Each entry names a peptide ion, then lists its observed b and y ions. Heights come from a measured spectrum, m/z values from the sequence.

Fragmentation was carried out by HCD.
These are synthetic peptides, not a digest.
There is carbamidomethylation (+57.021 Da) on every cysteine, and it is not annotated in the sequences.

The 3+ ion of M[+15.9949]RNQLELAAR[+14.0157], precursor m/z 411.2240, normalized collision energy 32
peak 788.372 130 (b6)
peak 686.420 60 (y6)
peak 659.329 180 (b5)
peak 573.336 879 (y5)
peak 546.245 969 (b4)
peak 444.293 999 (y4)
peak 418.187 290 (b3)
peak 331.209 759 (y3)
peak 273.626 300 (b4^2+)
peak 260.172 220 (y2)
peak 189.135 490 (y1)

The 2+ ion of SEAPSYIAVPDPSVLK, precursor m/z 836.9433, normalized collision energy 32
peak 1385.767 70 (y13)
peak 1288.715 60 (y12)
peak 1201.683 90 (y11)
peak 1038.619 250 (y10)
peak 925.535 509 (y9)
peak 918.457 20 (b9)
peak 854.498 260 (y8)
peak 819.388 30 (b8)
peak 755.430 859 (y7)
peak 748.351 40 (b7)
peak 693.387 40 (y13^2+)
peak 658.377 30 (y6)
peak 635.267 50 (b6)
peak 543.350 999 (y5)
peak 472.204 20 (b5)
peak 446.297 10 (y4)
peak 385.172 20 (b4)
peak 359.265 30 (y3)
peak 288.119 130 (b3)
peak 260.197 60 (y2)
peak 217.082 230 (b2)
peak 147.113 30 (y1)

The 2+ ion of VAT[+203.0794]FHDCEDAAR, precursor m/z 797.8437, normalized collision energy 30
peak 1120.448 210 (y9)
peak 973.379 839 (y8)
peak 836.320 959 (y7)
peak 721.293 410 (y6)
peak 560.727 170 (y9^2+)
peak 487.193 999 (y8^2+)
peak 317.193 649 (y3)
peak 175.119 150 (y1)
peak 171.113 120 (b2)

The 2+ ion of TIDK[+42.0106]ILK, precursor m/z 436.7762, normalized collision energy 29
peak 726.440 360 (b6)
peak 613.356 400 (b5)
peak 500.271 150 (b4)
peak 373.281 230 (y3)
peak 260.197 390 (y2)
peak 215.139 639 (b2)
peak 147.113 999 (y1)

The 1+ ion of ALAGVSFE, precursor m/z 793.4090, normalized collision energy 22
peak 722.372 10 (y7)
peak 646.356 320 (b7)
peak 609.288 390 (y6)
peak 538.251 220 (y5)
peak 499.287 480 (b6)
peak 481.229 50 (y4)
peak 412.255 999 (b5)
peak 382.161 140 (y3)
peak 313.187 210 (b4)
peak 295.129 70 (y2)
peak 256.166 30 (b3)
peak 185.128 20 (b2)
peak 148.060 10 (y1)

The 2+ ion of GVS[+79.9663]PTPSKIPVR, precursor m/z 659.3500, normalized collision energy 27
peak 1143.581 40 (b11)
peak 994.604 380 (y9)
peak 947.460 170 (b9)
peak 897.552 70 (y8)
peak 834.376 50 (b8)
peak 796.504 629 (y7)
peak 581.305 380 (y10^2+)
peak 572.294 40 (b11^2+)
peak 497.806 999 (y9^2+)
peak 484.324 130 (y4)
peak 449.279 40 (y8^2+)
peak 398.756 240 (y7^2+)
peak 371.240 529 (y3)
peak 324.096 210 (b3)
peak 175.119 210 (y1)
peak 157.097 30 (b2)

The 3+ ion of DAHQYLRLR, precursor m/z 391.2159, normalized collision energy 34
peak 720.452 29 (y5)
peak 528.807 44 (y8^2+)
peak 493.288 544 (y7^2+)
peak 452.189 29 (b4)
peak 424.759 999 (y6^2+)
peak 360.729 279 (y5^2+)
peak 324.130 73 (b3)
peak 288.203 118 (y2)
peak 279.198 29 (y4^2+)
peak 187.071 44 (b2)
peak 175.119 264 (y1)

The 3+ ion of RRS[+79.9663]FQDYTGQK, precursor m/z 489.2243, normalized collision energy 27
peak 1191.494 50 (b9)
peak 986.458 210 (y8)
peak 870.362 90 (b6)
peak 839.389 70 (y7)
peak 755.335 40 (b5)
peak 711.331 290 (y6)
peak 660.280 749 (b10^2+)
peak 596.251 380 (b9^2+)
peak 567.740 120 (b8^2+)
peak 517.216 350 (b7^2+)
peak 435.685 999 (b6^2+)
peak 433.241 180 (y4)
peak 378.171 420 (b5^2+)
peak 332.193 150 (y3)
peak 314.142 60 (b4^2+)
peak 313.210 30 (b2)
peak 275.171 80 (y2)
peak 240.608 410 (b3^2+)
peak 157.108 100 (b2^2+)
peak 147.113 679 (y1)

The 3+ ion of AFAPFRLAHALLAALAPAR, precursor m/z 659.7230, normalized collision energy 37
peak 1082.589 60 (b10)
peak 1011.552 90 (b9)
peak 966.609 190 (y10)
peak 895.572 340 (y9)
peak 880.028 330 (y17^2+)
peak 874.493 709 (b8)
peak 844.510 340 (y16^2+)
peak 803.456 60 (b7)
peak 782.488 719 (y8)
peak 690.372 120 (b6)
peak 669.404 999 (y7)
peak 654.882 60 (b12^2+)
peak 598.367 619 (y6)
peak 541.798 809 (b10^2+)
peak 527.330 260 (y5)
peak 506.280 919 (b9^2+)
peak 437.750 80 (b8^2+)
peak 414.246 200 (y4)
peak 343.209 260 (y3)
peak 290.150 100 (b3)
peak 219.113 390 (b2)
peak 175.119 290 (y1)

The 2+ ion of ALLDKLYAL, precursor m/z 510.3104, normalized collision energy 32
peak 948.576 20 (y8)
peak 888.519 190 (b8)
peak 835.492 919 (y7)
peak 817.482 370 (b7)
peak 722.408 609 (y6)
peak 654.419 270 (b6)
peak 607.381 190 (y5)
peak 541.334 140 (b5)
peak 479.286 40 (y4)
peak 418.250 30 (y7^2+)
peak 413.239 70 (b4)
peak 366.202 40 (y3)
peak 298.213 80 (b3)
peak 203.139 360 (y2)
peak 185.128 999 (b2)
peak 132.102 639 (y1)